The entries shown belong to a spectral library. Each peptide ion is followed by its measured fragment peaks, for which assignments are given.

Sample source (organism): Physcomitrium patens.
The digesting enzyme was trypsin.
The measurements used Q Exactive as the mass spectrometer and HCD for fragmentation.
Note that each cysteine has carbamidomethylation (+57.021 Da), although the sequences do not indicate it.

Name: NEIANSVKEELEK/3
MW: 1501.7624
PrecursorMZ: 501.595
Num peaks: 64
102.055 29 E immonium
115.050 9
120.081 17
121.078 10
127.050 25
129.102 39 y1-H2O
130.086 21 y1-NH3
131.097 9
136.076 21
147.113 23 y1
153.304 8
155.045 13
157.133 15
159.091 12
172.071 28
175.119 24
181.061 16
185.129 12
186.087 15
187.737 7
199.070 16
199.181 18
200.138 10
201.123 20
203.102 28
203.119 8
209.054 8
215.138 22
216.097 50 a2
226.081 16 b2-H2O
243.135 12
244.092 28 b2
252.097 9
256.144 15
258.144 14 y2-H2O
277.118 14
285.142 9
295.128 13
299.170 15 int IAN
302.151 11
323.122 12
343.242 10
415.714 100
417.247 12
418.241 9
481.262 11 y8^2
490.244 14
515.266 9
529.772 14 y9-NH3^2
538.287 42 y9^2
546.287 31
547.289 35
565.292 12 y10-NH3^2
573.804 86 y10^2
630.344 34 y11^2
641.293 13
647.320 13 y5
732.366 15
733.374 36
775.406 21 y6
829.419 11
830.430 39
905.294 9
961.502 12 y8
Posterior probability: 99%

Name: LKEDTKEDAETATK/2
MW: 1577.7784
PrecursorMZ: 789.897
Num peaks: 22
110.618 9
121.781 9
128.799 9
129.102 100 y1-H2O
147.113 22 y1
151.390 10
157.446 9
242.186 16 b2
248.161 18 y2
330.833 9
386.714 9
420.241 12 y4
669.306 31 y12^2
715.404 12 b6
733.355 20 y13^2
780.887 12 precursor-H2O^2
912.365 10
1208.547 14 y11
1337.589 23 y12
1340.967 12
1344.388 10
1503.693 12
Posterior probability: 99%

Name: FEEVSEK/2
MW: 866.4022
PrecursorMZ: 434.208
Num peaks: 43
102.055 9 E immonium
102.069 3
103.053 5
110.072 5
112.065 3
113.062 6
120.081 100 F immonium
129.102 16 y1-H2O
130.086 10 y1-NH3
131.083 5
131.096 6
136.076 6
137.073 5
147.112 19 y1
149.107 3
151.053 4
152.060 3
156.076 5
175.120 5
179.107 5
186.090 5
210.950 4
236.447 3
249.123 30 a2
258.144 6 y2-H2O
276.155 4 y2
277.117 13 b2
309.462 3
363.186 15 y3
378.977 3
401.706 4
407.245 5
458.258 3
458.576 3
462.251 7 y4
513.820 3
573.283 8 y5-H2O
591.296 20 y5
613.300 4
702.327 6 y6-H2O
720.344 13 y6
721.338 6
743.705 3
Posterior probability: 99%